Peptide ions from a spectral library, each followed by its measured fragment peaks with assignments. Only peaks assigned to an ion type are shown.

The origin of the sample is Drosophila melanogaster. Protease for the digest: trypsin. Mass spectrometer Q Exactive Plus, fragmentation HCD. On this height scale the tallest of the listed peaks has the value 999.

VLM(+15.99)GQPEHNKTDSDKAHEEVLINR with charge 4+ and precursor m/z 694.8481
213.160 189 "b2"
333.123 55 "internal-M(+15.99)GQ"
360.195 60 "b3"
505.276 40 "y8++"
515.332 43 "y4"
623.657 39 "y16+++"
641.808 51 "y22++++"
642.062 142 "y22++++ isotope"
642.313 98 "y22++++ 2nd isotope"
669.344 71 "y17+++"
670.081 219 "y23++++"
670.330 104 "y23++++ isotope"
678.851 62 "p-CH4SO++++"
679.100 123 "p-CH4SO++++ isotope"
705.873 57 "y12++"
743.443 42 "y6"
744.706 323 "y19+++"
806.399 439 "y21+++"
855.411 568 "y22+++"
855.745 999 "y22+++ isotope"
872.485 98 "y7"
877.956 53 "y15++"
893.106 67 "y23+++"
926.459 40 "y16-NH3++"
Estimated confidence: 99%

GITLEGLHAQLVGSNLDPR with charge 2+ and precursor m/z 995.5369
143.118 11 "a2"
171.112 20 "b2"
175.119 77 "y1"
215.139 12 "internal-IT"
242.150 11 "internal-QL"
254.150 24 "b3-H2O"
254.162 15 "y2-H2O"
255.145 27 "y2-NH3"
272.172 999 "y2"
367.234 11 "b4-H2O"
553.298 21 "b6-H2O"
571.312 19 "b6"
653.849 19 "y12++"
654.351 24 "y12++ isotope"
666.382 13 "b7-H2O"
684.397 18 "b7"
738.900 24 "y14++"
758.380 61 "y7"
793.459 16 "a8"
821.452 60 "b8"
857.449 32 "y8"
892.489 50 "b9"
910.491 20 "y17++"
910.989 25 "y17++ isotope"
970.533 29 "y9"
986.543 14 "p-H2O++"
987.030 21 "p-NH3++"
1020.551 36 "b10"
1098.591 42 "y10"
1133.630 44 "b11"
1169.629 76 "y11"
1232.699 63 "b12"
1289.733 13 "b13"
1306.688 79 "y12"
1476.797 29 "y14"
1603.894 11 "b16"
1718.908 325 "b17"
Estimated confidence: 99%